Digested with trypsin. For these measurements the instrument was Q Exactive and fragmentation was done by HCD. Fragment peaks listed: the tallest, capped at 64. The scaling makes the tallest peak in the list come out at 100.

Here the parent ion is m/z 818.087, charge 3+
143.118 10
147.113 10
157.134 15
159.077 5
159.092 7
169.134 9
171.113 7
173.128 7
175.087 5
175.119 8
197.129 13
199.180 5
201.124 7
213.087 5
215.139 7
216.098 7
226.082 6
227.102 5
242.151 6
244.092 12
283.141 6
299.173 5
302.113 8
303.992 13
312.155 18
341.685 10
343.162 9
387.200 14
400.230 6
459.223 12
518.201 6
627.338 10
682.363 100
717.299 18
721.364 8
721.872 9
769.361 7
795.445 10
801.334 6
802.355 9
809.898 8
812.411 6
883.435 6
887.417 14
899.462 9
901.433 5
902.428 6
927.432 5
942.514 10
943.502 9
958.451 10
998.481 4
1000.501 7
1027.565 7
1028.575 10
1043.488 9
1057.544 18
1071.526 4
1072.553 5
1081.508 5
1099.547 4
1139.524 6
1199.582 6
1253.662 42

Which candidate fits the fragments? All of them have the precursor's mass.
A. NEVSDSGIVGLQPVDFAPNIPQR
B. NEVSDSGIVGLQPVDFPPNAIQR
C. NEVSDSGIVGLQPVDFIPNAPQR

Answer: C, NEVSDSGIVGLQPVDFIPNAPQR.

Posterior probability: 99%
What each peak is:
* 175.119 = y_1
* 400.230 = y_3
* 682.363 = y_6
* 341.685 = y_6++
* 795.445 = y_7
* 942.514 = y_8
* 1057.544 = y_9
* 1253.662 = y_11
* 627.338 = y_11++
* 244.092 = b_2
* 343.162 = b_3
* 802.355 = b_8
* 901.433 = b_9
* 958.451 = b_10
* 1071.526 = b_11
* 1199.582 = b_12
* 226.082 = b_2-H2O
* 216.098 = a_2
* 812.411 = parent-NH3+++
* 143.118 = internal GI-CO
* 169.134 = internal PV-CO
* 171.113 = internal GI
* 197.129 = internal PV
* 242.151 = internal LQ
* 283.141 = internal PNA
* 299.173 = internal GLQ
* 312.155 = internal PVD
* 459.223 = internal PVDF